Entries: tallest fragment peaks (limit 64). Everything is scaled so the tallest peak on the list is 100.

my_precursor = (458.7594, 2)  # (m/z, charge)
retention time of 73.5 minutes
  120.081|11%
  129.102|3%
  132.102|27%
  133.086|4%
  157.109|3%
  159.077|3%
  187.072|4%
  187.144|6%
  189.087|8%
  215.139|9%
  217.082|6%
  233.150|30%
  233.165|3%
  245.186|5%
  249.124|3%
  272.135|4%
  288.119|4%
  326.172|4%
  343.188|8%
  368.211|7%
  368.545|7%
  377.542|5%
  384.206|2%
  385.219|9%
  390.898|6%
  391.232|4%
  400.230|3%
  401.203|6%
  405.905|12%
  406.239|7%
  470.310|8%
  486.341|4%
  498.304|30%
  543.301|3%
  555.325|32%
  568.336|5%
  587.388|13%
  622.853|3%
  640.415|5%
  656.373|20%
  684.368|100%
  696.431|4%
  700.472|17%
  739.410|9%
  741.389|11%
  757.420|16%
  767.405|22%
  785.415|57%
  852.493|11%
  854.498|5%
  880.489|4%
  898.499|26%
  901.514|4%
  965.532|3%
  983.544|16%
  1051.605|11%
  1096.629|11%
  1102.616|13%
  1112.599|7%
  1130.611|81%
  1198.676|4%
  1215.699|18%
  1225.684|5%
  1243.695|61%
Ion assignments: 132.10 is y1; 233.15 is y2; 272.14 is b2; 385.22 is b3; 498.30 is b4; 555.33 is b5; 684.37 is b6; 785.42 is b7; 215.14 is y2-H2O; 401.20 is y4-H2O; 767.41 is b7-H2O; 384.21 is b7-H2O 2+; 470.31 is a4; 656.37 is a6; 757.42 is a7; 288.12 is internal-GET
Candidate peptides:
  RDLLGETL	confident
PTMs: none
Calculated mass: 915.5025 Da
Intensity explained: 44%
Bond coverage: 6 of 7
Protein: Glutathione hydrolase 5 proenzyme (GGT5, P36269)
Protein positions: 350-357
Organism: Homo sapiens
Measured neutral mass: 915.504 Da
Residues whose order the peaks leave open: R1-D2
Probable co-eluting peptide: RWPKKSAEFLL/3 at m/z 458.94, with 245.19 is y2; 343.19 is b2; 568.34 is b4; 696.43 is b5; 854.50 is b7; 983.54 is b8; 1130.61 is b9; 1243.70 is b10

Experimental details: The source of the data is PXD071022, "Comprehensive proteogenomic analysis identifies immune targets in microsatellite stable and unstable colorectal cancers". Sample source (organism): Homo sapiens. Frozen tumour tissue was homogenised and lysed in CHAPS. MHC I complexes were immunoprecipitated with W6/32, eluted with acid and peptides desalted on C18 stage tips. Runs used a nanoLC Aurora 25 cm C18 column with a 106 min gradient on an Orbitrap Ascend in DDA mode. Recorded for this sample: material: primary tumor tissue (large intestine); clinical group: colorectal adenocarcinoma; extract: HLA class I peptides (W6/32 immunoprecipitation). Sample preparation did not include digestion with a protease. Tandem mass spectra were obtained on Orbitrap Ascend.